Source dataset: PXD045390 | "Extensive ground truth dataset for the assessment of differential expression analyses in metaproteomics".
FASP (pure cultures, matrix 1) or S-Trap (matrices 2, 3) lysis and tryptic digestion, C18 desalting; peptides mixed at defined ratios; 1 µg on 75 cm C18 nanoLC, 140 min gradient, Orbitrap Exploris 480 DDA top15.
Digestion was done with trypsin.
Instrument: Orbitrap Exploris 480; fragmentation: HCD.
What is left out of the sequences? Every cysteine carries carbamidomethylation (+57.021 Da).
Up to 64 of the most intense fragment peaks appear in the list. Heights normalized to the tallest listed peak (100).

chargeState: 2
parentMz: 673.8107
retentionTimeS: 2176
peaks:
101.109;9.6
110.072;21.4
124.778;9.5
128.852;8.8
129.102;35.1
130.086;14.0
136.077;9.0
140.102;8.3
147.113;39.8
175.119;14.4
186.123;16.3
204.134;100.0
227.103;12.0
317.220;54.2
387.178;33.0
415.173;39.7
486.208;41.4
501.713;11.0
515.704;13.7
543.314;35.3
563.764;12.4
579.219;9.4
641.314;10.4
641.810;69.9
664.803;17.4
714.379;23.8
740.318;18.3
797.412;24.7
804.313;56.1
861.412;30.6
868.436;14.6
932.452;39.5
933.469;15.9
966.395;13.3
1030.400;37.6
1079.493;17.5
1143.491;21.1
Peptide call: YGGHAM[Oxidation]GNPELGK
Reliability: confident, 99%
Competing matches: none close
Backbone bonds with an ion: 8 of 12 | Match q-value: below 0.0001 | Observed mass: 1345.607 Da
Peak annotations:
ion	m/z
Imm-K	101.109
Imm-H	110.072
y(1)-H2O	129.102
y(1)-NH3	130.086
Imm-Y	136.077
y(1)	147.113
y(2)-H2O	186.123
y(2)	204.134
internal PE	227.103
y(3)	317.220
a(4)	387.178
b(4)	415.173
b(5)	486.208
b(10)++	515.704
y(5)	543.314
y(11)++	563.764
parent-CH4SO++	641.810
parent-H2O++	664.803
y(7)	714.379
y(8)-CH4SO	797.412
b(8)	804.313
y(8)	861.412
y(9)	932.452
b(10)	1030.400
b(11)-CH4SO	1079.493
b(11)	1143.491